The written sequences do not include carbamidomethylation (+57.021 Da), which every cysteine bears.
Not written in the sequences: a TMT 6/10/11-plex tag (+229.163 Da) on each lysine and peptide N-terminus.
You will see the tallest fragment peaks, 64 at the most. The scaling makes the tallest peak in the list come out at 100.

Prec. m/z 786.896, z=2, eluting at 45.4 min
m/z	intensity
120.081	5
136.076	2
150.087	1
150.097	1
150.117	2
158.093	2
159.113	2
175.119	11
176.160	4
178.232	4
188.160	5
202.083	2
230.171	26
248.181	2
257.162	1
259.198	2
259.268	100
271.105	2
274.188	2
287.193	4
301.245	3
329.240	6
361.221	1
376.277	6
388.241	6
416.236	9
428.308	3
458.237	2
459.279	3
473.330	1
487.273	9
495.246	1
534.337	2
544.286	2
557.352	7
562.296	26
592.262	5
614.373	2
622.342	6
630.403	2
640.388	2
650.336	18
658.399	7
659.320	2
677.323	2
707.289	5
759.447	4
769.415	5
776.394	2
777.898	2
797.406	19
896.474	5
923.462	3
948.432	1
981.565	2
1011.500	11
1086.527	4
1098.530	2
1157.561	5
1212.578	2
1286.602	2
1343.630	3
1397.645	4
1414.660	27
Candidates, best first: {"GEAYFVDSNSVR": "firm"}
Modified residues: only the fixed ones; Chemical formula: C66[13C]4H106N17[15N]O23; Calculated mass: 1571.7783 Da; Matched intensity: 48%; Bonds covered: 11 of 11; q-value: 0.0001; Organism: Bacillus subtilis; Neutral mass: 1571.777 Da; Stretches of unproven order: none
Peak annotations: 175.119 -> y1; 274.188 -> y2; 361.221 -> y3; 562.296 -> y5; 677.323 -> y6; 776.394 -> y7; 923.462 -> y8; 1086.527 -> y9; 1157.561 -> y10; 1286.602 -> y11; 287.193 -> b1; 416.236 -> b2; 487.273 -> b3; 650.336 -> b4; 797.406 -> b5; 896.474 -> b6; 1011.500 -> b7; 1098.530 -> b8; 1212.578 -> b9; 158.093 -> y1-17; 257.162 -> y2-17; 458.237 -> y4-17; 544.286 -> y5-18; 259.198 -> a1; 388.241 -> a2; 459.279 -> a3; 622.342 -> a4; 769.415 -> a5; 777.898 -> parent-18^2; 120.081 -> imm. F; 136.076 -> imm. Y; 230.171 -> tag ion

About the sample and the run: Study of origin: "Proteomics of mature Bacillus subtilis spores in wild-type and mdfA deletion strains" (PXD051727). Species: Bacillus subtilis PY79. Sample conditions: strain: PY79; material: mature spores; extract: high pH reversed-phase peptide fraction; fraction: 3. Digestion of the proteins employed trypsin. Mass spectrometer: Orbitrap Fusion.